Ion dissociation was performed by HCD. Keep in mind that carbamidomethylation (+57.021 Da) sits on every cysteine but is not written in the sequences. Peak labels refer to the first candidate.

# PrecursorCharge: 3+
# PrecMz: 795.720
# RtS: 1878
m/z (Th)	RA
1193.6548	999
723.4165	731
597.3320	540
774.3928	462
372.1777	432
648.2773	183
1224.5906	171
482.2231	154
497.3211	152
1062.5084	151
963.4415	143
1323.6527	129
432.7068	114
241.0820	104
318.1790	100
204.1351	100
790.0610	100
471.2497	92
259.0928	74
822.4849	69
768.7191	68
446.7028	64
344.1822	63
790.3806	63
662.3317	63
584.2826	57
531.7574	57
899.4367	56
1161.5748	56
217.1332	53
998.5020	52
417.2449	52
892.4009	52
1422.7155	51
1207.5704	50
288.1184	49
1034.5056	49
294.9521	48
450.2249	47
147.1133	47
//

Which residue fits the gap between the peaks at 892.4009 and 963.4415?
Peak-to-peak difference 71.0406; matches alanine (A), residue mass 71.0371.

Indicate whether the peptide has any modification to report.
Yes, it bears oxidation on M5.

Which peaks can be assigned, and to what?
147.11 y1 +K | 204.14 y2 +G | 318.18 y3 +N | 417.24 y4 +V | 584.28 y10 2+ | 1224.59 y11 +G | 1323.65 y12 +V | 662.33 y12 2+ | 1422.72 y13 +V | 648.28 b5 | 892.40 b7 +PF | 446.70 b7 2+ | 963.44 b8 +A | 482.22 b8 2+ | 1062.51 b9 +V | 531.76 b9 2+ | 1161.57 b10 +V | 1034.51 b18 2+ | 1207.57 y11-NH3 | 899.44 b8-CH4SO | 998.50 b9-CH4SO | 774.39 parent-CH4SO 3+

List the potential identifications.
1. RQESM(ox)PFAVVGSDKEYQVNGK: 0.99

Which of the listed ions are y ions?
y1, y2, y3, y4, y10, y11, y12 and y13.